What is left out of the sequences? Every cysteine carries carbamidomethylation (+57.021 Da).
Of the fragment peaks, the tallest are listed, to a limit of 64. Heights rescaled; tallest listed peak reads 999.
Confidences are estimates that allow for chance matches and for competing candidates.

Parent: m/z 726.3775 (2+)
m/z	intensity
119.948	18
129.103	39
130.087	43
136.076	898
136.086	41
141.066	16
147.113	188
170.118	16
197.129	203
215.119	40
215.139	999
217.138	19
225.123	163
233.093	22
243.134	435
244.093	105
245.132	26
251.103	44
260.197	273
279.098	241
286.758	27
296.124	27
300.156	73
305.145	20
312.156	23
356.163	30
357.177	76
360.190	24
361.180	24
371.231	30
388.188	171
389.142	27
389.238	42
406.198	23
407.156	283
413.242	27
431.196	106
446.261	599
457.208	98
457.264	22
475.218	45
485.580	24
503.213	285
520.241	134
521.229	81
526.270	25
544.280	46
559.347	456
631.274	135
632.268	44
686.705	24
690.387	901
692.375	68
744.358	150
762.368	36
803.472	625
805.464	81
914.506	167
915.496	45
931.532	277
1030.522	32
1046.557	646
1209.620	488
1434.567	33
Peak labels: {"147.113": "y1+", "260.197": "y2+", "389.238": "y3+", "446.261": "y4+", "559.347": "y5+", "690.387": "y6+", "803.472": "y7+", "931.532": "y8+", "1046.557": "y9+", "1209.620": "y10+", "243.134": "b2+", "406.198": "b3+", "521.229": "b4+", "762.368": "b6+", "129.103": "y1-H2O+", "130.087": "y1-NH3+", "371.231": "y3-H2O+", "914.506": "y8-NH3+", "457.264": "y8-H2O++", "225.123": "b2-H2O+", "388.188": "b3-H2O+", "503.213": "b4-H2O+", "631.274": "b5-H2O+", "744.358": "b6-H2O+", "215.139": "a2+", "217.138": "internal IM-CO", "244.093": "internal DQ", "245.132": "internal IM", "251.103": "internal YD-CO", "279.098": "internal YD", "300.156": "internal LGE", "357.177": "internal DQI", "407.156": "internal YDQ", "413.242": "internal LGEI", "431.196": "internal MLGE", "520.241": "internal LYDQ", "136.076": "Y immonium"}
Possible sequences:
#1 ELYDQIMLGEIK, probability 99%
Modifications: none
Molecular formula: C65H106N14O21S
Theoretical neutral mass: 1450.7378 Da
Precursor error: +1.8 ppm
Intensity explained: 89%
Bond coverage: 10 of 11
Source protein: Long-chain fatty acid transport protein 6 (SLC27A6, Q9Y2P4)
Protein positions: 607-618
Protein's organism: Homo sapiens
Order not fixed by the main ion series: E1-L2

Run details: The material is from Homo sapiens. Digestion enzyme: trypsin. The data were collected using HCD fragmentation.